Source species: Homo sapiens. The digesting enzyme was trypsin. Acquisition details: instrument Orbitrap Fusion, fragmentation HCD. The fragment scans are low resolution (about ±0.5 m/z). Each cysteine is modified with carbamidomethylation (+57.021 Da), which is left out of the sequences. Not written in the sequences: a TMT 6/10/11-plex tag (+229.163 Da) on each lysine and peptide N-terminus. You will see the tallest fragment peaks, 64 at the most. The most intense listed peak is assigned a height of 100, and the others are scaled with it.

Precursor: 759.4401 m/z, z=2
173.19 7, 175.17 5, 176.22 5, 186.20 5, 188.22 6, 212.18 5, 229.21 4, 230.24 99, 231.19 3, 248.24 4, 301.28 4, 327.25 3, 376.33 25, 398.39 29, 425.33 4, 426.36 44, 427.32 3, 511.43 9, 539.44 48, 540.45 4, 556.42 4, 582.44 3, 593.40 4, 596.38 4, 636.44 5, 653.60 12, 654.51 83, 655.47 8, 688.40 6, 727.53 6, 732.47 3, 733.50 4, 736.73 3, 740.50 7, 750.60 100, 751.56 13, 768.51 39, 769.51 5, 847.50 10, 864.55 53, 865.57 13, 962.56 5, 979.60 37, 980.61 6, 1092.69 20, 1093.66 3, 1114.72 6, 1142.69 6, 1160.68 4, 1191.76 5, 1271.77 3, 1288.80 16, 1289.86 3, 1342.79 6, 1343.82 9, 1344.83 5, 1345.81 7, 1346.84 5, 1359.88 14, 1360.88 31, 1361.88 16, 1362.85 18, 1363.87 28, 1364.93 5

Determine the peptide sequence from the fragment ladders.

The precursor ion at m/z 759.4401 carries charge 2+, so its neutral mass is 1516.866 Da.

Take water plus a proton (19.018) as the start and read the y series from the C-terminus:
y1 376.33: +357.31 = K(+229.16)
y3 653.60: +277.27 = a gap consistent with N + Y
y5 864.55: +210.95 = a gap consistent with N + P
y6 979.60: +115.05 = D
y7 1092.69: +113.09 = L/I
y8 1191.76: +99.07 = V
Taking the last y ion from MH+ leaves 326.11 = P with the terminal +229.16

We read the b series from the N-terminus, starting from a proton (1.007):
b1 327.25: +326.24 = P with the terminal +229.16
b2 426.36: +99.11 = V
b4 654.51: +228.15 = a gap consistent with D + L/I, or E + V, or M + P, or N + N
b5 768.51: +114.00 = N
b6 865.57: +97.06 = P
b8 1142.69: +277.12 = a gap consistent with N + Y
End of the b ladder to MH+ - H2O: 357.17 = K(+229.16)

Result: PVLDNP[gap 277.12]K, incomplete where a mass is shown. L = Leu or Ile.

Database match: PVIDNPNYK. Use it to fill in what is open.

277.12 Da is NY, whose residues add up to 277.106.
Peptide mass: 1516.866 Da (calculated).

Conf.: 0.99
Peak assignments:
m/z 376.33: y1
m/z 653.60: y3
m/z 864.55: y5
m/z 979.60: y6
m/z 1092.69: y7
m/z 1191.76: y8
m/z 596.38: y8(2+)
m/z 327.25: b1
m/z 426.36: b2
m/z 654.51: b4
m/z 768.51: b5
m/z 865.57: b6
m/z 1142.69: b8
m/z 732.47: y4-H2O
m/z 733.50: y4-NH3
m/z 398.39: a2
m/z 511.43: a3
m/z 740.50: a5
m/z 1114.72: a8
m/z 539.44: y2 or b3
m/z 847.50: y5-NH3 or b6-H2O
m/z 427.32: b2 iso1
m/z 655.47: b4 iso1
m/z 769.51: b5 iso1
m/z 980.61: y6 iso1
m/z 1093.66: y7 iso1